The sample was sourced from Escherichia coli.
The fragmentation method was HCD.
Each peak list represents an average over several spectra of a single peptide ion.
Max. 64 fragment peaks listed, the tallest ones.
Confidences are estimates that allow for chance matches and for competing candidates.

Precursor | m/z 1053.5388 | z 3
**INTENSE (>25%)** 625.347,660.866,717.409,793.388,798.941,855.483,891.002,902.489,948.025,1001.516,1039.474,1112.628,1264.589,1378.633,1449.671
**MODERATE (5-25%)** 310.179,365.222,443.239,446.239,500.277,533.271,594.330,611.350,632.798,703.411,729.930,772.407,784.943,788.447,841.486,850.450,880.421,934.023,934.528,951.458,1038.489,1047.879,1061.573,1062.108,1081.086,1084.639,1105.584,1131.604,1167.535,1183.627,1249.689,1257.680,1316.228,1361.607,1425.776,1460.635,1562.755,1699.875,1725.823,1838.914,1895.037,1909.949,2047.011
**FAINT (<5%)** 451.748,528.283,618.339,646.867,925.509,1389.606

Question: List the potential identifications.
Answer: RGGSFIGLNPIHALYLANPESASPYSPSSR - 0.99

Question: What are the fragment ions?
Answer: {"b9-NH3++": 443.24, "y4+": 446.24, "b9++": 451.75, "b10++": 500.28, "y5+": 533.27, "b6+": 618.34, "b12++": 625.35, "y12++": 632.80, "b13++": 660.87, "b14++": 717.41, "b8+": 788.45, "y7+": 793.39, "b15++": 798.94, "b16++": 855.48, "y8+": 880.42, "b17++": 891.00, "b9+": 902.49, "b18++": 948.03, "y9+": 951.46, "y29+++": 1001.52, "y10+": 1038.49, "prec-NH3+++": 1047.88, "a11+": 1084.64, "b11+": 1112.63, "b22-NH3++": 1131.60, "y11+": 1167.54, "b23++": 1183.63, "b12+": 1249.69, "y12+": 1264.59, "y13-NH3+": 1361.61, "y13+": 1378.63, "y14+": 1449.67, "y15+": 1562.76, "y16+": 1725.82, "y17+": 1838.91, "b18+": 1895.04, "y18+": 1909.95, "y19+": 2047.01}